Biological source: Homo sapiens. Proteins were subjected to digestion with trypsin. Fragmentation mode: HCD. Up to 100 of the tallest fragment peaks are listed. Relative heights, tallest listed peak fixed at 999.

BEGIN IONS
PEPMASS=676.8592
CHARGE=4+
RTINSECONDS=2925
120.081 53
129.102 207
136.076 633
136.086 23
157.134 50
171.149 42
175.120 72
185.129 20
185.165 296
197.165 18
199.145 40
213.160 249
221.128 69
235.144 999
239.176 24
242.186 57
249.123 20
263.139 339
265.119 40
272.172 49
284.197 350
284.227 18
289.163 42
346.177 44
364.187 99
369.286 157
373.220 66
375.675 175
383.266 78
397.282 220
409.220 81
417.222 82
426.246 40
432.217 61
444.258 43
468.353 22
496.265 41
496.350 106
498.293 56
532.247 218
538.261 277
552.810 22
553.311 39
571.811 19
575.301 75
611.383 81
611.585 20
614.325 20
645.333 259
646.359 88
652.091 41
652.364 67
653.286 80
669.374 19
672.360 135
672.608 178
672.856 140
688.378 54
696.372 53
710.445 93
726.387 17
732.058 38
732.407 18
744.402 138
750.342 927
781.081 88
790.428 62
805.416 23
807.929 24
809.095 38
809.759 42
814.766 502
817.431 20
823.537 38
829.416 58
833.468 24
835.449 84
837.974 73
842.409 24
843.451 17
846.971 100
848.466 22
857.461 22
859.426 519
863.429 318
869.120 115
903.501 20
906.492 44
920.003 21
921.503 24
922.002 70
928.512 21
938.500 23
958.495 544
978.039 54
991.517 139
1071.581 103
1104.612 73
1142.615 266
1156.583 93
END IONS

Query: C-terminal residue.
R, arginine.

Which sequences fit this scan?
VYTFNSVRKSMSTVIKLPDESFR
Est. probability: 99%

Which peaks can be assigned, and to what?
a2 235.144, y6 750.342, immonium Y 136.076, y21(3+) 814.766, b2 263.139, y7 863.429, int(VI-CO) 185.165, y4 538.261, int(VI) 213.160, precursor-NH3(4+) 672.608, y6(2+) 375.675, precursor-NH3(4+)+i 672.856, y8 991.517, precursor-H2O(4+) 672.360, y22(3+) 869.120, b3 364.187, y20(3+) 781.081, y3 409.220, y5 653.286, y9 1104.612, y1 175.120, int(TF-CO) 221.128, b17(3+) 652.364, y7(2+) 432.217, int(IK) 242.186, b17(2+) 978.039, immonium F 120.081, y12(2+) 696.372, b3-H2O 346.177, y22(4+) 652.091, y8(2+) 496.265, int(YT) 265.119, y19(3+) 732.058, b16(2+) 921.503, y14(2+) 805.416, y16-H2O(2+) 938.500, b15(2+) 857.461, y9(2+) 552.810, int(TF) 249.123